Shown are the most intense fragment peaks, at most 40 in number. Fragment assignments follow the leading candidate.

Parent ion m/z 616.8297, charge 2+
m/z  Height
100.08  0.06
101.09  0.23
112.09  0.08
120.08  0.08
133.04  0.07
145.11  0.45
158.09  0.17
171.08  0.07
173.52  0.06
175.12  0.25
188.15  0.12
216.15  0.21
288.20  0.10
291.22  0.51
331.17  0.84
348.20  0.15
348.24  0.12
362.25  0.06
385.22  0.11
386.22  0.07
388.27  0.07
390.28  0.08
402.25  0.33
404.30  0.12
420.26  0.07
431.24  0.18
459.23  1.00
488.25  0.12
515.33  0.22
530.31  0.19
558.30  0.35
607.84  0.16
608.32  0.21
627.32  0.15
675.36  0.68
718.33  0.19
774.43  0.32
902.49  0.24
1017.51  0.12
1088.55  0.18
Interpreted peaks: 112.09: imm(R-NH3); 133.04: imm(C(cam)); 145.11: whole tag; 158.09: y1-NH3; 175.12: y1; 188.15: a1; 216.15: b1; 288.20: y2; 331.17: b2; 385.22: y3-NH3; 402.25: y3; 431.24: a3; 459.23: b3; 515.33: y4; 530.31: a4; 558.30: b4; 608.32: prec-NH3 2+; 675.36: y5; 718.33: b5; 774.43: y6; 902.49: y7; 1017.51: y8
Putative IDs:
* [+144.1021]-ADQVC[+57.0215]INLR - 99%
PTMs: an iTRAQ 4-plex tag on the N-terminus and carbamidomethylation on C5
Molecular formula: C48[13C]3H89N16[15N]O16S
Calculated mass: 1231.6465 Da
Explained intensity: 73%
Protein match: EGF-containing fibulin-like extracellular matrix protein 1 (EFEMP1, Q12805)
Protein positions: 186-194
Taxon: Homo sapiens
Precursor neutral mass: 1231.645 Da
Order not shown by the fragments: none

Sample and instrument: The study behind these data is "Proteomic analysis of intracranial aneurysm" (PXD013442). The sample is from Homo sapiens. Sample details: material: brain vessel tissue; groups in itraq mix: control and three intracranial aneurysm subgroups (pooled). Digested with trypsin. Precursors were fragmented using HCD; instrument: LTQ Orbitrap.